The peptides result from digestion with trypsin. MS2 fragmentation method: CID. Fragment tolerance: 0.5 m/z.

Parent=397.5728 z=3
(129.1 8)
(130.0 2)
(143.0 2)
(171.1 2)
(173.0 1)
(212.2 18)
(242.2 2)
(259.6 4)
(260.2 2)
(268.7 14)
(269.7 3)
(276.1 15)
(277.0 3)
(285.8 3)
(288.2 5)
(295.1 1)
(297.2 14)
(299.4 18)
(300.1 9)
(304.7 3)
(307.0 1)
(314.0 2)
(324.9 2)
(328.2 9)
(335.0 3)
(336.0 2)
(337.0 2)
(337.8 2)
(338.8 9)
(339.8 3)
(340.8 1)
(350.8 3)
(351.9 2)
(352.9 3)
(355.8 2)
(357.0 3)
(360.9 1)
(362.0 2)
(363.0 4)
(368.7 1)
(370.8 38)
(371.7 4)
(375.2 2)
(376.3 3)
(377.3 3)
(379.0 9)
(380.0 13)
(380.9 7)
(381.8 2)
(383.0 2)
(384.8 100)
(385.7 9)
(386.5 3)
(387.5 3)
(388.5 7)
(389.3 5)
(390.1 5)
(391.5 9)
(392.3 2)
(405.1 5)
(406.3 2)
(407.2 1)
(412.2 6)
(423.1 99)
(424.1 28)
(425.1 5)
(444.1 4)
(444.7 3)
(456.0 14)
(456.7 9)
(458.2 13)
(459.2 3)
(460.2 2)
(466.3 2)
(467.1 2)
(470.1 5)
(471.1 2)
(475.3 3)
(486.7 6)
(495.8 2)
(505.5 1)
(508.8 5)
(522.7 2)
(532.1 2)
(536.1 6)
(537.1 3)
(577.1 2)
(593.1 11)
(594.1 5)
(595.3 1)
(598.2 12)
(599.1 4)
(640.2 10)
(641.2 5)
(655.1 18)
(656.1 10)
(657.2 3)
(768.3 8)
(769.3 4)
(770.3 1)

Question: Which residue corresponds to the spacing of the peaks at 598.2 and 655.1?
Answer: Gap of 56.9 observed, consistent with residue mass 57.0 for glycine (G).

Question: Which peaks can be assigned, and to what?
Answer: b7^2+ 384.8, y3 423.1, y3 iso1 424.1, b6 655.1, y3^2+ 212.2, y2 276.1, y4^2+ 268.7, y5^2+ 297.2, b8^2+ 458.2, b5 598.2, y5 593.1, b6 iso1 656.1, precursor-18^3+ 391.5, b6^2+ 328.2, b7 768.3, y4 536.1, b4 412.2, y5 iso1 594.1, b7 iso1 769.3, b5 iso1 599.1, y4 iso1 537.1, b2 242.2

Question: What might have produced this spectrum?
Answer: KLGLWGLFTR
Match probability: 99%

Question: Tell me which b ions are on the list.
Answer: b2, b4, b5, b6, b7 and b8.

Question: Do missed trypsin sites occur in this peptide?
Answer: 1 left uncut: after K1.